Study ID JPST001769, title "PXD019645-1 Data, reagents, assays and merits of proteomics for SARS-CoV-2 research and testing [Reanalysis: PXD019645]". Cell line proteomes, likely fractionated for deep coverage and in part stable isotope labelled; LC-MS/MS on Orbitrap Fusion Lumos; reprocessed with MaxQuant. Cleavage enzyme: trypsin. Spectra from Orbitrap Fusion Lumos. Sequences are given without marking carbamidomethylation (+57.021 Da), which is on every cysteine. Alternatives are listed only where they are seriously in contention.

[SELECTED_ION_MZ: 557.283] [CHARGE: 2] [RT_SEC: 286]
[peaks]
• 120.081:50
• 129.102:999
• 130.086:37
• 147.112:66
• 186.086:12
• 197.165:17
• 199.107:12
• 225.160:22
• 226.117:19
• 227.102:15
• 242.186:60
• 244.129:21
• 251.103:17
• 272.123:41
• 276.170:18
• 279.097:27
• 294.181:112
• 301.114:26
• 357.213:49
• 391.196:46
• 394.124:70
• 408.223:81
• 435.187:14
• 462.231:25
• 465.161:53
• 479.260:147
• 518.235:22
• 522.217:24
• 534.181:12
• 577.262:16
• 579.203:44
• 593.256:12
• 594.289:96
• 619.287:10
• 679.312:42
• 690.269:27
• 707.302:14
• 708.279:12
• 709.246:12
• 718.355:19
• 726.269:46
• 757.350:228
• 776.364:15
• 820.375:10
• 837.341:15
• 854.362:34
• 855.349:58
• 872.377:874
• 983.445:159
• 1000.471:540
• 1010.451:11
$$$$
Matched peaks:
- 147.112: y_1
- 294.181: y_2
- 408.223: y_3
- 479.260: y_4
- 594.289: y_5
- 757.350: y_6
- 872.377: y_7
- 1000.471: y_8
- 242.186: b_2
- 357.213: b_3
- 820.375: b_7
- 129.102: y_1-H2O
- 130.086: y_1-NH3
- 276.170: y_2-H2O
- 391.196: y_3-NH3
- 462.231: y_4-NH3
- 577.262: y_5-NH3
- 854.362: y_7-H2O
- 855.349: y_7-NH3
- 983.445: y_8-NH3
- 225.160: b_2-NH3
- 186.086: internal AN
- 244.129: internal KD
- 251.103: internal DY-CO
- 279.097: internal DY
- 301.114: internal DAN
- 394.124: internal DYD
- 465.161: internal DYDA
- 522.217: internal KDYD
- 120.081: immonium F
Best hit: IKDYDANFK (0.99)
Modifications: none
Molecular formula: C51H76N12O16
Theoretical neutral mass: 1112.5502 Da
Matched intensity: 90%
Bonds covered: 8 of 8
Precursor neutral mass: 1112.551 Da
Stretches of unproven order: none